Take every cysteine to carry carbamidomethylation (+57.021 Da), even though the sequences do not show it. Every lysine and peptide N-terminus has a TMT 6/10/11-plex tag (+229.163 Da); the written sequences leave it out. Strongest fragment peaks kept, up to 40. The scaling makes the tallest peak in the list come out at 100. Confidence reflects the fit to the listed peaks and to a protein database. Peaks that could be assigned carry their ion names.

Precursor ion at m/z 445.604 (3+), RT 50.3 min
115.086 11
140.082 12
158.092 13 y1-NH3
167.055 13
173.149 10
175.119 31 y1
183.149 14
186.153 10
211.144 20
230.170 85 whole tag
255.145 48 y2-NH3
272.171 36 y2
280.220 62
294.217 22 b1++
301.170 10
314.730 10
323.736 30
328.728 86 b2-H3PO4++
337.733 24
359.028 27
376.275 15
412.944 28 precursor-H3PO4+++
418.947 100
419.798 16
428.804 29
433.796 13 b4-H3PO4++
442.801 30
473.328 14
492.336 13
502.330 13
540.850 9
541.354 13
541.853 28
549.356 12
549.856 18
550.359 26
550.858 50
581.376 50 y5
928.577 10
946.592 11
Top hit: KS(+79.97)PLVPR
Confidence: confident
Other contenders: -
Calculated monoisotopic mass: 1333.7889 Da
Intensity explained: 38%
Bonds covered: 4 of 6
From protein: Lysine-specific demethylase 5A (KDM5A, P29375)
Taxon: Homo sapiens

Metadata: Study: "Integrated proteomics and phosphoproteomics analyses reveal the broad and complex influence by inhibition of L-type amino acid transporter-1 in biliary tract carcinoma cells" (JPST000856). Organism of origin: Homo sapiens. Recorded for this sample: strain: HuCCT1; material: biliary tract cancer cells; extract: IMAC phosphopeptide enrichment. The enzyme used for digestion was trypsin. Instrument: Q Exactive.